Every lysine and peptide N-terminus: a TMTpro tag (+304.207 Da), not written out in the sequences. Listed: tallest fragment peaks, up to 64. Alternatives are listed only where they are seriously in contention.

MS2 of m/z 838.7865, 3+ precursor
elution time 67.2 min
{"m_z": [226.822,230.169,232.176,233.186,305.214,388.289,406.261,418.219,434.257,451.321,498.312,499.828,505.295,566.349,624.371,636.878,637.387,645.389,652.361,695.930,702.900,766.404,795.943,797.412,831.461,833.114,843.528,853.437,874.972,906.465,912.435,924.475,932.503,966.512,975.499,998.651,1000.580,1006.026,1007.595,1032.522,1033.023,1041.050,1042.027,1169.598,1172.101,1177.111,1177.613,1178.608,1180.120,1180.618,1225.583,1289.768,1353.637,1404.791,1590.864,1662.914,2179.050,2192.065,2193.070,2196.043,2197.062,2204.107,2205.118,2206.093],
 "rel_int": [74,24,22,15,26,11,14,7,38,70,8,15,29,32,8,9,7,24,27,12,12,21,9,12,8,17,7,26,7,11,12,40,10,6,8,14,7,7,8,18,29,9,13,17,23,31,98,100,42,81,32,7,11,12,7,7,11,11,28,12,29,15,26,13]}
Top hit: EAFNSAWDQYKDK
Reliability: very strong, 99%
Modified residues: only the fixed ones; Formula: C96[13C]21H175N21[15N]6O33; Precursor mass error: +0.2 ppm; Observed mass: 2513.338 Da
Fragment assignments: 305.214 (cleaved tag); 406.261 (a1); 434.257 (b1); 451.321 (y1); 499.828 (y3 2+); 505.295 (b2); 566.349 (y2); 624.371 (a3); 636.878 (y5-NH3 2+); 645.389 (y5 2+); 652.361 (b3); 702.900 (y6 2+); 766.404 (b4); 795.943 (y7 2+); 831.461 (y8 2+); 833.114 (p-NH3 3+); 853.437 (b5); 874.972 (y9 2+); 906.465 (b6-H2O); 924.475 (b6); 998.651 (y3); 1032.522 (b12 2+); 1033.023 (b12 2+ isotope); 1041.050 (y12 2+); 1225.583 (b8); 1289.768 (y5); 1353.637 (b9); 1404.791 (y6); 1590.864 (y7)

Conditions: Digestion: trypsin. The mass spectrometer was Orbitrap Fusion Lumos.